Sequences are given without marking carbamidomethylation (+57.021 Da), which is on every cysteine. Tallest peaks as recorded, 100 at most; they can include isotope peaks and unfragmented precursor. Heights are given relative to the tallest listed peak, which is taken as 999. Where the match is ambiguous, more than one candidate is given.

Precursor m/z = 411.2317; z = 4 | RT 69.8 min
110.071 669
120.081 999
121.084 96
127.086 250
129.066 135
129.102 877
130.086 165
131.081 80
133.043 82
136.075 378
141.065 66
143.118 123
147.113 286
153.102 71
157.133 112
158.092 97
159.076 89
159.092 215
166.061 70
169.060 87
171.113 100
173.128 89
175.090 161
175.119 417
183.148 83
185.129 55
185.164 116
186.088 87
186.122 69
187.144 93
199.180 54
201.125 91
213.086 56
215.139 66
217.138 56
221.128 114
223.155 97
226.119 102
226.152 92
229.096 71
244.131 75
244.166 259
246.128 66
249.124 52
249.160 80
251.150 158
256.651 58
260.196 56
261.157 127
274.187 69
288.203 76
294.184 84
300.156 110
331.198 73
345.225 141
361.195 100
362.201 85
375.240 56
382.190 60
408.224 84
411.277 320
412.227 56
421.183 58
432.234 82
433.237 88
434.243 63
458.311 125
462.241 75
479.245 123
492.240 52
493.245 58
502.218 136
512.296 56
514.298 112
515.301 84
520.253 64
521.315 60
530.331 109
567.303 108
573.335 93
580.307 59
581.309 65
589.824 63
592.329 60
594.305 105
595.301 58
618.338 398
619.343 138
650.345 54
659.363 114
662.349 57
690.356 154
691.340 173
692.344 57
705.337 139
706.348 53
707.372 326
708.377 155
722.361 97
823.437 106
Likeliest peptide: IVAHAVEVPDVHTVR, 0.90
Elemental formula: C73H120N22O21 | Matched intensity: 13% | Bond coverage: 5 of 14 | Protein's organism: Mus musculus | Neutral mass: 1640.898 Da | Order not fixed by the main ion series: I1-V8, P9-V11
Explained peaks: 110.071 = immonium H; 175.119 = y1+; 185.164 = a2+; 567.303 = y10-NH3++; 823.437 = y7+; 158.092 = y1-NH3+; 274.187 = y2+; 256.651 = y4++; 375.240 = y3+; 512.296 = y4+

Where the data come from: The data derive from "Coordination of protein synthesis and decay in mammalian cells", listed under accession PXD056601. Species of origin: Mus musculus. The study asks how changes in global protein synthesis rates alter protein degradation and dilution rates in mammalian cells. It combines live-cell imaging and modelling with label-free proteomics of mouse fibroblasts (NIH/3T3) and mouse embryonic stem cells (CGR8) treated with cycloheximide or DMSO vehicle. Peptides were generated by digestion with trypsin. Spectra were recorded on Orbitrap Exploris 480 using HCD fragmentation.